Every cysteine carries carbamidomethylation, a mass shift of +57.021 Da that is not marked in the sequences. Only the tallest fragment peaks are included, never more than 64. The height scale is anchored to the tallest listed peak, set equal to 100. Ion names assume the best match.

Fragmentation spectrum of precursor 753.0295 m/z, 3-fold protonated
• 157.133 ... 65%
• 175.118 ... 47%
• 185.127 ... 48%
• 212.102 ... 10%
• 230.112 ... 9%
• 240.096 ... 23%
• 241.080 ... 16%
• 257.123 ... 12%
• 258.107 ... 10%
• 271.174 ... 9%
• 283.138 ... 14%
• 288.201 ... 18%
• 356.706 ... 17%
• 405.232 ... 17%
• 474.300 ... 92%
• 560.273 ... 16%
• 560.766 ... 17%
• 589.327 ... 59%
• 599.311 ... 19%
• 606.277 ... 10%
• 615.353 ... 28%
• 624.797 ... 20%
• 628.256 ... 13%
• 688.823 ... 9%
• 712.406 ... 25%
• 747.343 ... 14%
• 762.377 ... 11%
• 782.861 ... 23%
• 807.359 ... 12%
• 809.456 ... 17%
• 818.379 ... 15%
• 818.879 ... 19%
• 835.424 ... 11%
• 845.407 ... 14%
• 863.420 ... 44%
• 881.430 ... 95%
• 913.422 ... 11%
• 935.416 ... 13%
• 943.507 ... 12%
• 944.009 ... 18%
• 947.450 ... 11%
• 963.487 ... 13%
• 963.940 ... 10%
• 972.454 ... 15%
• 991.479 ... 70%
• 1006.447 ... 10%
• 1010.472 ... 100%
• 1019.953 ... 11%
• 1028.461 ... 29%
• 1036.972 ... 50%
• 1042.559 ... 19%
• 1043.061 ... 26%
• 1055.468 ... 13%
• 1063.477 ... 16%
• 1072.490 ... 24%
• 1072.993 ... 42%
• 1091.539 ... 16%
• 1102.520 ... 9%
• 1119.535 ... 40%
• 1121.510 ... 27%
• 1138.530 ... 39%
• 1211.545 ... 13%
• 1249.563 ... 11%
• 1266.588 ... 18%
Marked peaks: 157.13 -> a2, 175.12 -> y1, 185.13 -> b2, 212.10 -> TQ-H2O internal, 230.11 -> TQ internal, 240.10 -> QE-H2O internal, 257.12 -> QQ internal, 258.11 -> QE internal, 271.17 -> y2-NH3, 288.20 -> y2, 474.30 -> y4, 560.27 -> b9 2+, 560.77 -> y9-H2O 2+, 589.33 -> y5, 599.31 -> b5, 624.80 -> y10-H2O 2+, 688.82 -> b11 2+, 747.34 -> parent-NH3 3+, 762.38 -> b6, 835.42 -> a7, 845.41 -> b7-H2O, 863.42 -> b7, 881.43 -> y7, 963.49 -> a8, 963.94 -> y15-NH3 2+, 972.45 -> y15 2+, 991.48 -> b8, 1010.47 -> y8, 1028.46 -> y16-NH3 2+, 1036.97 -> y16 2+, 1063.48 -> y17-H2O 2+, 1072.49 -> y17 2+, 1072.99 -> y17 2+ iso1, 1091.54 -> a9, 1119.54 -> b9, 1121.51 -> y9-NH3, 1138.53 -> y9, 1249.56 -> y10-NH3, 1266.59 -> y10
Peptide candidates:
1) LAEERYTQQQEEYDSVLR (confidence 0.99)
Modified residues: none; Elemental formula: C96H149N27O36; Explained intensity: 75%; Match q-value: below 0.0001; Stretches of unproven order: E4-R5, E12-Y13, S15-V16

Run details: Species sampled: Sparus aurata. Recorded for this sample: material: skin mucus; treatment: hypoxia. Enzyme: trypsin. Instrument of acquisition: Q Exactive.